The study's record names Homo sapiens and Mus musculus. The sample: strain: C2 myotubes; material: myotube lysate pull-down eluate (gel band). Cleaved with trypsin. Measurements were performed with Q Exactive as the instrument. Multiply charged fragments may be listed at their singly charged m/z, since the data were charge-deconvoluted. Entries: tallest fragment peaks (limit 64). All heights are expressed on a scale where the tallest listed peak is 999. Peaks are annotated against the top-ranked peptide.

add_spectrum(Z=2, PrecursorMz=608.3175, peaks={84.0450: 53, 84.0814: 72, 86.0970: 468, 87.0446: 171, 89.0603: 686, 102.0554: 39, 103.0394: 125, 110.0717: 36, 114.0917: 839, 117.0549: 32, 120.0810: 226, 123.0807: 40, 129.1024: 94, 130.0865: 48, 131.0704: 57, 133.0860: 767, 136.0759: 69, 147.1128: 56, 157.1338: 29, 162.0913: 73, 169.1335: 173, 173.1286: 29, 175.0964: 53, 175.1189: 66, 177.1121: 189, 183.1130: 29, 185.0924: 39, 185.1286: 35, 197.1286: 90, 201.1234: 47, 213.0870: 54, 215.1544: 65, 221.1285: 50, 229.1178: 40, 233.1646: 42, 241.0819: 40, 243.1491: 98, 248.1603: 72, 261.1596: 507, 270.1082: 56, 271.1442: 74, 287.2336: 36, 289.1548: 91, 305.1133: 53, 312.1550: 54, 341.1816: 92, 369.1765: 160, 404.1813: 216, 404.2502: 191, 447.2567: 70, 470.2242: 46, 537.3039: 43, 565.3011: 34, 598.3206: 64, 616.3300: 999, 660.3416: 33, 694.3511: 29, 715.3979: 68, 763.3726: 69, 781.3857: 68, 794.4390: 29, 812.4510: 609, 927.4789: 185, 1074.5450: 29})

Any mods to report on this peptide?
Yes. Modification list: acetylation on the N-terminus.

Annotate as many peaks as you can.
mz,ion
147.1128,y1 +K
248.1603,y2 +T
404.2502,y4 +GV
616.3300,y6 +PD
715.3979,y7 +V
812.4510,y8 +P
927.4789,y9 +D
1074.5450,y10 +F
289.1548,b2 +[Acetyl]-VF
404.1813,b3 +D
129.1024,y1-H2O
130.0865,y1-NH3
598.3206,y6-H2O
794.4390,y8-H2O
271.1442,b2-H2O
114.0917,a1
261.1596,a2
169.1335,int. PV-CO
173.1286,int. VT-CO
183.1130,int. VT-H2O
185.0924,int. DP-CO
197.1286,int. PV
201.1234,int. VT
213.0870,int. DP
270.1082,int. PDG
312.1550,int. DPV
369.1765,int. VPDG
470.2242,int. PDGVT
565.3011,int. PVPDGV
84.0814,imm. K-NH3
120.0810,imm. F

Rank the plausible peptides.
1. [Acetyl]-VFDPVPDGVTK 90%

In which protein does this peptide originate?
ATP-dependent RNA helicase A (Dhx9, O70133, Mus musculus), residues 700 to 710.

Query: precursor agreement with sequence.
Theory gives m/z 608.3164; the error is then +1.8 ppm.

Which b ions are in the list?
b2 and b3.

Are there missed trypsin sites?
It has none.